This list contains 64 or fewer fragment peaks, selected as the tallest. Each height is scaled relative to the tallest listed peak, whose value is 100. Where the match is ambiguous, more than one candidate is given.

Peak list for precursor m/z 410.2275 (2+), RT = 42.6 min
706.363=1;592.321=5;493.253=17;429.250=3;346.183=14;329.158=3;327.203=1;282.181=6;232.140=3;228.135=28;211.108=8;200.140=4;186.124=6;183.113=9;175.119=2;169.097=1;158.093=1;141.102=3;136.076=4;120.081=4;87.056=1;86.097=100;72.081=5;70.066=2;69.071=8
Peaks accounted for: 175.119 = y(1), 232.140 = y(2), 346.183 = y(3), 493.253 = y(4), 592.321 = y(5), 706.363 = y(6), 228.135 = b(2), 327.203 = b(3), 158.093 = y(1)-17, 329.158 = y(3)-17, 211.108 = b(2)-17, 200.140 = a(2), 72.081 = imm. V, 86.097 = imm. L/I, 87.056 = imm. N, 120.081 = imm. F
Sequences that fit:
1. INVFNGR, probability 0.99
Modified residues: none | Molecular formula: C36H58N12O10 | Calculated monoisotopic mass: 818.4399 Da | Matched intensity: 82% | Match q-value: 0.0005 | Neutral mass: 818.440 Da

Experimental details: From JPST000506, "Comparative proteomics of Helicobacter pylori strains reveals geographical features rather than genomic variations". Sample details: organism: Helicobacter pylori. For digestion, trypsin was used.